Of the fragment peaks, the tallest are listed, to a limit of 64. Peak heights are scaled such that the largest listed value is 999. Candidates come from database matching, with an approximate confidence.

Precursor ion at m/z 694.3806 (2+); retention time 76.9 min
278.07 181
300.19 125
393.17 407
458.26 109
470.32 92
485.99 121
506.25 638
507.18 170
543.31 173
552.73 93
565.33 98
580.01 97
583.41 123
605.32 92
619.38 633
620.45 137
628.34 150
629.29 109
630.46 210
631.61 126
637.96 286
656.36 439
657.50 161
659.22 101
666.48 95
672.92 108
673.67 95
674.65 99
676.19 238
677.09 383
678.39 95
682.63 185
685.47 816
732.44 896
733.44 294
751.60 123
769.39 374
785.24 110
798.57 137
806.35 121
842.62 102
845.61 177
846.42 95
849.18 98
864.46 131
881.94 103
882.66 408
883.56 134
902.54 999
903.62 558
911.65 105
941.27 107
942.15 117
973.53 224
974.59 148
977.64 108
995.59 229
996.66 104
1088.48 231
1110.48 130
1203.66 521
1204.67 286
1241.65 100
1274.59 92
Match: IADDAGLLLLDMK, firm
Molecular formula: C61H106N14O20S
Share of listed intensity explained: 74%
Bond coverage: 12 of 12
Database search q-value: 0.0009
Annotation: {"278.07": "y2", "300.19": "b3", "393.17": "y3", "458.26": "a5", "506.25": "y4", "507.18": "y4 M+1", "543.31": "b6", "619.38": "y5", "620.45": "y5 M+1", "628.34": "a7", "637.96": "y12++", "656.36": "b7", "657.50": "b7 M+1", "685.47": "p-H2O++", "732.44": "y6", "733.44": "y6 M+1", "769.39": "b8", "845.61": "y7", "846.42": "y7 M+1", "864.46": "b9-H2O", "882.66": "b9", "883.56": "b9 M+1", "902.54": "y8", "903.62": "y8 M+1", "973.53": "y9", "974.59": "y9 M+1", "977.64": "b10-H2O", "995.59": "b10", "996.66": "b10 M+1", "1088.48": "y10", "1110.48": "b11", "1203.66": "y11", "1204.67": "y11 M+1", "1241.65": "b12", "1274.59": "y12"}

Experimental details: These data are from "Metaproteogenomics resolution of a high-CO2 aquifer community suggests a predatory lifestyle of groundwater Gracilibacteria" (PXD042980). Sample details: organism: groundwater microbial community; material: filtered groundwater biomass; setting: high-CO2 cold-water geyser groundwater; extract: SDS protein extract, in-gel tryptic digest. Digestion was done with trypsin. For these measurements the instrument was LTQ Orbitrap Elite and fragmentation was done by CID. MS2 resolution: low (0.5 m/z tolerance).